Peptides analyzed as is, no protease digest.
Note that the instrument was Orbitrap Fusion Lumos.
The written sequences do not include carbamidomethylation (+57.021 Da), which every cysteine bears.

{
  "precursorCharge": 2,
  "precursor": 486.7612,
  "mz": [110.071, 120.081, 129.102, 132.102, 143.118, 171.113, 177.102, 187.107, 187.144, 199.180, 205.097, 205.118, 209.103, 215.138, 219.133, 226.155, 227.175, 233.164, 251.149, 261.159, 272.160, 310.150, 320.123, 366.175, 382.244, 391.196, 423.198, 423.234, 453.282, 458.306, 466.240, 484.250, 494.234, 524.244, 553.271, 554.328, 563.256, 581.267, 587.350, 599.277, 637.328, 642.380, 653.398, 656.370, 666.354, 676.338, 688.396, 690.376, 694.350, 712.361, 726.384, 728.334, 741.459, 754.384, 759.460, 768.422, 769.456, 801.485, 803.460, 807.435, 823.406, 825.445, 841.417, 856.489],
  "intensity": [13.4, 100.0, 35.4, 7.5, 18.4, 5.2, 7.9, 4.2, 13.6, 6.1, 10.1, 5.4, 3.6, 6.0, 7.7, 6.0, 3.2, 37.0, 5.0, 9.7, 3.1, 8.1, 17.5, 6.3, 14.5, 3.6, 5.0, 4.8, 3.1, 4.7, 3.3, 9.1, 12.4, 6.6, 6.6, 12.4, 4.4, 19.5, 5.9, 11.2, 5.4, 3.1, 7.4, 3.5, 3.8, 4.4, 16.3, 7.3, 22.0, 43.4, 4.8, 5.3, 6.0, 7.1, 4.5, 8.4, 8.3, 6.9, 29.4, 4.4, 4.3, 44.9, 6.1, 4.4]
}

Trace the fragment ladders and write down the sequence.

The precursor at m/z 486.7612, charge 2+, has a neutral mass of 971.508 Da.

y ladder, starting at 19.018 for water plus a proton, read from the C-terminus:
y1 132.102: +113.084 = L/I
y3 382.244: +250.142 = a gap, perhaps H + L/I
y4 453.282: +71.038 = A
y5 554.328: +101.046 = T
y6 653.398: +99.070 = V
y7 768.422: +115.024 = D
y8 825.445: +57.023 = G
Step from the final y ion to the whole peptide (MH+): 147.07 = F

With a proton (1.007) as the starting point, the b ladder from the N-terminus reads:
b2 205.097: +204.090 = a gap, perhaps F + G
b3 320.123: +115.026 = D
b? 728.334: +408.211 = a gap (residues unknown)
b? 841.417: +113.083 = L/I
The last b ion falls 113.09 short of MH+ minus water, which corresponds to L/I

Between the cleavages of b 728.334 and y 382.244, by the precursor mass: 137.06 = H

The peptide comes out as FGDVTAHLL, calculated mass 971.508 Da. Caveat: nothing in these steps tells L from I.

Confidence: 0.99
Annotated peaks: 110.071 imm. H; 120.081 imm. F; 132.102 y1; 177.102 a2; 205.097 b2; 227.175 y2-H2O; 272.160 internal VTA; 310.150 internal TAH; 320.123 b3; 382.244 y3; 423.234 internal TAHL; 453.282 y4; 554.328 y5; 653.398 y6; 728.334 b7; 768.422 y7; 807.435 y8-H2O; 823.406 b8-H2O; 825.445 y8; 841.417 b8